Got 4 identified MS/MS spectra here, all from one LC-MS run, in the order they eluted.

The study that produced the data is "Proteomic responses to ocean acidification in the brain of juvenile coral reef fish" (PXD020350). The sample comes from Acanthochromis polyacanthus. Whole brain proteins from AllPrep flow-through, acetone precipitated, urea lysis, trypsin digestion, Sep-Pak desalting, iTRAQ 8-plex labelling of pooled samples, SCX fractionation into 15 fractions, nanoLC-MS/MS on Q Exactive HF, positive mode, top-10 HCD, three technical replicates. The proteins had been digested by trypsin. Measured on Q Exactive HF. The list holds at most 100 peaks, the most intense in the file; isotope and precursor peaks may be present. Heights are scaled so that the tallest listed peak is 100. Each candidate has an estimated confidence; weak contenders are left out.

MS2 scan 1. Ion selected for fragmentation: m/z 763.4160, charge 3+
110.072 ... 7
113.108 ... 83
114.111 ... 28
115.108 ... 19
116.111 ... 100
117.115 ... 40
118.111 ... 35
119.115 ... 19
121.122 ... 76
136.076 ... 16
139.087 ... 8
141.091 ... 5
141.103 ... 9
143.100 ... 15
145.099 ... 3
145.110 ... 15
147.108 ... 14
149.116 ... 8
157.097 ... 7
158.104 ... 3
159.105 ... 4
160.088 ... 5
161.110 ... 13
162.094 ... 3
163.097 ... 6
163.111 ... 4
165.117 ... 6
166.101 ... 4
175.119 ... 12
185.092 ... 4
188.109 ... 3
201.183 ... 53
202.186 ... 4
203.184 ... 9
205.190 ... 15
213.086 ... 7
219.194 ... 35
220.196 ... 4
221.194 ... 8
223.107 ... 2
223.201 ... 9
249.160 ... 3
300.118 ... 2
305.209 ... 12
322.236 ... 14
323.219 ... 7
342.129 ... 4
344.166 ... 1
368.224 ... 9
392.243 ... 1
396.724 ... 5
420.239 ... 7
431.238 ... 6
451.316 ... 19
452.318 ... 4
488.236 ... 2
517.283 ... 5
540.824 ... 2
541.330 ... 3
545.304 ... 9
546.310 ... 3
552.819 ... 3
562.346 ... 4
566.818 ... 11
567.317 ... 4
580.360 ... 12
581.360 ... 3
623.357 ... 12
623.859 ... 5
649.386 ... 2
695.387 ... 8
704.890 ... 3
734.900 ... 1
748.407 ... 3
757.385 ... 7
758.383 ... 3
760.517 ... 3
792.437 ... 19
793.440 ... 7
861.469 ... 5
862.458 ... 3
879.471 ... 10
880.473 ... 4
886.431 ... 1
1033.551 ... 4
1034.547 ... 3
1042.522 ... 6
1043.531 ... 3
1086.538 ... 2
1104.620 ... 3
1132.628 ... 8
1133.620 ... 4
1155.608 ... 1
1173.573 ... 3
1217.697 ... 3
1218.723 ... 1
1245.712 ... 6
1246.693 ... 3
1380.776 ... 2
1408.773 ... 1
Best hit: [+304.2054]-TSRPDTAVLYSPDEK[+304.2054] at M+1 (99%)
Intensity explained: 61% | Cleavages seen: 10 of 14 | Taxon: Acanthochromis polyacanthus | Precursor neutral mass: 2287.226 Da (M+1 peak) | Order not fixed by the main ion series: T1-R3, P4-D5, T6-A7
Annotated peaks:
* 451.316 = y1
* 580.360 = y2
* 695.387 = y3
* 792.437 = y4
* 396.724 = y4(2+)
* 879.471 = y5
* 1042.522 = y6
* 1155.608 = y7
* 649.386 = b3
* 861.469 = b5
* 431.238 = b5(2+)
* 1033.551 = b7
* 517.283 = b7(2+)
* 1132.628 = b8
* 566.818 = b8(2+)
* 1245.712 = b9
* 623.357 = b9(2+)
* 1408.773 = b10
* 704.890 = b10(2+)
* 748.407 = b11(2+)
* 562.346 = y2-H2O
* 862.458 = y5-NH3
* 1380.776 = a10
* 300.118 = int(SPD)
* 342.129 = int(PDE)
* 136.076 = imm. Y
* 305.209 = cleaved tag
* 113.108 = reporter
* 114.111 = reporter
* 115.108 = reporter
* 116.111 = reporter
* 117.115 = reporter
* 118.111 = reporter
* 119.115 = reporter
* 121.122 = reporter
* 452.318 = y1+i
* 567.317 = b8(2+)+i
* 581.360 = y2+i
* 623.859 = b9(2+)+i
* 793.440 = y4+i
* 880.473 = y5+i
* 1034.547 = b7+i
* 1043.531 = y6+i

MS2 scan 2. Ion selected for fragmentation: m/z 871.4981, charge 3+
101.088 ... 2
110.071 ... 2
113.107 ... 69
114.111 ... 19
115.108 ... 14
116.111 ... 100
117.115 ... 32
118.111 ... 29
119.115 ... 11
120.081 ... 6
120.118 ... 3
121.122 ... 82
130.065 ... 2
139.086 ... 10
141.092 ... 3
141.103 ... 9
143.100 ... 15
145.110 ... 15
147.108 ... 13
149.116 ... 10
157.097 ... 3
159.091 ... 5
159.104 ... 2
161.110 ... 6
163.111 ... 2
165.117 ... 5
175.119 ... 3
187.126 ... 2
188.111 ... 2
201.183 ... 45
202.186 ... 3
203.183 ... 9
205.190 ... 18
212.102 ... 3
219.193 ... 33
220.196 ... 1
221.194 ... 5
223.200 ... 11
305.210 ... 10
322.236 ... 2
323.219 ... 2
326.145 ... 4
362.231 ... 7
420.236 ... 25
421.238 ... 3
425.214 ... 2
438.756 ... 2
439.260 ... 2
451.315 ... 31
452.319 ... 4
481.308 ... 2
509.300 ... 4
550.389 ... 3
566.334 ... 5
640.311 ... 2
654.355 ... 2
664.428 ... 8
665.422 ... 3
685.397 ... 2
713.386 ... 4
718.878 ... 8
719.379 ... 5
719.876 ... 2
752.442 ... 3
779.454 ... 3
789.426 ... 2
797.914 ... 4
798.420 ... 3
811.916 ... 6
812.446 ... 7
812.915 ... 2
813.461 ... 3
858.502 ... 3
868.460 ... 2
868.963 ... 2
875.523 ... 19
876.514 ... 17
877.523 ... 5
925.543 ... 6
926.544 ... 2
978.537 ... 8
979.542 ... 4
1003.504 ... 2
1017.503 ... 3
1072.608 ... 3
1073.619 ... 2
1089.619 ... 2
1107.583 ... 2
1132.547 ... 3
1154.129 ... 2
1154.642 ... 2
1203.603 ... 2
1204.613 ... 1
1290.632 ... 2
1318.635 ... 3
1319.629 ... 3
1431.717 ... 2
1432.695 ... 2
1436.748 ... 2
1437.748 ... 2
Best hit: [+304.2054]-GFGFVLFK[+304.2054]EPESVDK[+304.2054] at M+1 (99%)
Intensity explained: 53% | Cleavages seen: 12 of 14 | Precursor neutral mass: 2611.472 Da (M+1 peak) | Order not fixed by the main ion series: G3-F4, P10-E11
Annotated peaks:
* 451.315 = y1
* 566.334 = y2
* 665.422 = y3
* 752.442 = y4
* 978.537 = y6
* 1107.583 = y7
* 362.231 = b1
* 509.300 = b2
* 713.386 = b4
* 812.446 = b5
* 925.543 = b6
* 1072.608 = b7
* 481.308 = a2
* 685.397 = a4
* 305.210 = cleaved tag
* 113.107 = reporter
* 114.111 = reporter
* 115.108 = reporter
* 116.111 = reporter
* 117.115 = reporter
* 118.111 = reporter
* 119.115 = reporter
* 120.118 = reporter
* 121.122 = reporter
* 452.319 = y1+i
* 926.544 = b6+i
* 979.542 = y6+i
* 1073.619 = b7+i

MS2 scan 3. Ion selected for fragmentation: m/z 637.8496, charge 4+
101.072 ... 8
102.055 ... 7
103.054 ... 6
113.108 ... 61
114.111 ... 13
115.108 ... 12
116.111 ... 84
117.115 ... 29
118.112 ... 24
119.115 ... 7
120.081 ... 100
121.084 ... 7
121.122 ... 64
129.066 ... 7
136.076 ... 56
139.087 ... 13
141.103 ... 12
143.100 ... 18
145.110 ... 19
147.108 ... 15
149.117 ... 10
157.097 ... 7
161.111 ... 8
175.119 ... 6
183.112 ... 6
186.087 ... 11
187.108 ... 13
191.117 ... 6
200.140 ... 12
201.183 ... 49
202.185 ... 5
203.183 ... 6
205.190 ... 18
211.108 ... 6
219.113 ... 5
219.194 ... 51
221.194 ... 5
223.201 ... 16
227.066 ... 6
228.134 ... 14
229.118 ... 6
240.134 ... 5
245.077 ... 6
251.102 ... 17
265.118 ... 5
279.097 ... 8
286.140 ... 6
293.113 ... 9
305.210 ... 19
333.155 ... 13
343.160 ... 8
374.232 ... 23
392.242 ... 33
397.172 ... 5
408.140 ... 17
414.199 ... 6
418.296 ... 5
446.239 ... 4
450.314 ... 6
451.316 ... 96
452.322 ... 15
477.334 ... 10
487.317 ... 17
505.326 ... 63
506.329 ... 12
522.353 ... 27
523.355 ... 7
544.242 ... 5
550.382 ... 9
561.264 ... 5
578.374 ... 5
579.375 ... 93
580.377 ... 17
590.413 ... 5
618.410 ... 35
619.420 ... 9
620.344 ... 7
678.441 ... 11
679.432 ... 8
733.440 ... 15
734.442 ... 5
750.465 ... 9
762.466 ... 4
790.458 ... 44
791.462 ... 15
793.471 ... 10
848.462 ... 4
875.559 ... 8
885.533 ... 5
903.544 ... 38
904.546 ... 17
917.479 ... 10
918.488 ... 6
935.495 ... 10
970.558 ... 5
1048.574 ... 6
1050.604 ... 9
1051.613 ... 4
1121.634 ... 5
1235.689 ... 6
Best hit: [+304.2054]-SIIN[+0.9840]GIFANLDYEDVGAK[+304.2054] (99%)
Intensity explained: 68% | Cleavages seen: 13 of 17 | Taxon: Acanthochromis polyacanthus | Precursor neutral mass: 2547.369 Da | Order not fixed by the main ion series: A8-N9, L10-E13
Annotated peaks:
* 451.316 = y1
* 522.353 = y2
* 579.375 = y3
* 678.441 = y4
* 793.471 = y5
* 392.242 = b1
* 505.326 = b2
* 618.410 = b3
* 733.440 = b4
* 790.458 = b5
* 903.544 = b6
* 1050.604 = b7
* 1235.689 = b9
* 487.317 = b2-H2O
* 885.533 = b6-H2O
* 477.334 = a2
* 590.413 = a3
* 762.466 = a5
* 101.072 = int(GA-CO)
* 129.066 = int(GA)
* 157.097 = int(VG)
* 186.087 = int(AN)
* 191.117 = int(FA-CO)
* 200.140 = int(NL-CO)
* 219.113 = int(FA)
* 227.066 = int(ED-H2O)
* 228.134 = int(NL)
* 229.118 = int(IN[+0.9840])
* 245.077 = int(ED)
* 251.102 = int(DY-CO)
* 265.118 = int(YE-CO)
* 279.097 = int(DY)
* 286.140 = int(IN[+0.9840]G)
* 293.113 = int(YE)
* 333.155 = int(FAN)
* 343.160 = int(NLD)
* 408.140 = int(DYE)
* 414.199 = int(ANLD)
* 446.239 = int(IFAN)
* 102.055 = imm. E
* 136.076 = imm. Y
* 305.210 = cleaved tag
* 113.108 = reporter
* 114.111 = reporter
* 115.108 = reporter
* 116.111 = reporter
* 117.115 = reporter
* 118.112 = reporter
* 119.115 = reporter
* 121.122 = reporter
* 452.322 = y1+i
* 506.329 = b2+i
* 523.355 = y2+i
* 580.377 = y3+i
* 734.442 = b4+i
* 791.462 = b5+i
* 904.546 = b6+i
* 1051.613 = b7+i

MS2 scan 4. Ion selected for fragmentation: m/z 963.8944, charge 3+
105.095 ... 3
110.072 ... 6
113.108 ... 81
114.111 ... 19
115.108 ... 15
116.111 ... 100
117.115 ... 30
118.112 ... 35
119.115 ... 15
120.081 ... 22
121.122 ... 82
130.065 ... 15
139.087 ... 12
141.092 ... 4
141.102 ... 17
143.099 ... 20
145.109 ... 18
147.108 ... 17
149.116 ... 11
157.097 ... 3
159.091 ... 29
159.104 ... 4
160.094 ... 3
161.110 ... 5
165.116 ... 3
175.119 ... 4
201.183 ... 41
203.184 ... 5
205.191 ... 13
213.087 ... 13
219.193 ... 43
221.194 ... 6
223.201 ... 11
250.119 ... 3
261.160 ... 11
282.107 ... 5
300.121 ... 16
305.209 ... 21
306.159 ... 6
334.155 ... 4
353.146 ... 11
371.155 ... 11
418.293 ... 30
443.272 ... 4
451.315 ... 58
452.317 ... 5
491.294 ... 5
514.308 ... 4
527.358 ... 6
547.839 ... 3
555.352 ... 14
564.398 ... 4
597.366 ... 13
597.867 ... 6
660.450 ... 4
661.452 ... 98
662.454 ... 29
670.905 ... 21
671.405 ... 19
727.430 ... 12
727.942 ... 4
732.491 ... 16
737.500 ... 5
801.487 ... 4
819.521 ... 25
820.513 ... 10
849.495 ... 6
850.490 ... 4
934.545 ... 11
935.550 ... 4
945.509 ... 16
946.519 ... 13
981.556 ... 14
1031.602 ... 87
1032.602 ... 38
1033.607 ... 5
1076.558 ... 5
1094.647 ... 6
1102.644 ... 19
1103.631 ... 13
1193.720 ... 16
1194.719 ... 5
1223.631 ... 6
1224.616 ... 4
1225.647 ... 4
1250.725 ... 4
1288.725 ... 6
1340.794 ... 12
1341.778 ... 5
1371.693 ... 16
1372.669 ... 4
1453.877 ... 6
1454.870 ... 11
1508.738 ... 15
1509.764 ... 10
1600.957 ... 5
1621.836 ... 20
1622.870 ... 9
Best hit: [+304.2054]-K[+304.2054]EDLVFIFWAPDSAPLK[+304.2054] at M+1 (99%)
Intensity explained: 65% | Cleavages seen: 15 of 16 | Precursor neutral mass: 2888.661 Da (M+1 peak) | Order not fixed by the main ion series: E2-D3
Annotated peaks:
* 451.315 = y1
* 564.398 = y2
* 661.452 = y3
* 732.491 = y4
* 819.521 = y5
* 934.545 = y6
* 1031.602 = y7
* 1102.644 = y8
* 1288.725 = y9
* 737.500 = b1
* 491.294 = b3(2+)
* 1094.647 = b4
* 547.839 = b4(2+)
* 1193.720 = b5
* 597.366 = b5(2+)
* 1340.794 = b6
* 670.905 = b6(2+)
* 1453.877 = b7
* 1600.957 = b8
* 213.087 = int(PD)
* 261.160 = int(FI)
* 282.107 = int(PDS-H2O)
* 300.121 = int(PDS)
* 306.159 = int(FW-CO)
* 334.155 = int(FW)
* 371.155 = int(APDS)
* 159.091 = imm. W
* 305.209 = cleaved tag
* 113.108 = reporter
* 114.111 = reporter
* 115.108 = reporter
* 116.111 = reporter
* 117.115 = reporter
* 118.112 = reporter
* 119.115 = reporter
* 121.122 = reporter
* 160.094 = imm. W+i
* 452.317 = y1+i
* 597.867 = b5(2+)+i
* 662.454 = y3+i
* 671.405 = b6(2+)+i
* 935.550 = y6+i
* 1032.602 = y7+i
* 1033.607 = y7+2i
* 1194.719 = b5+i
* 1454.870 = b7+i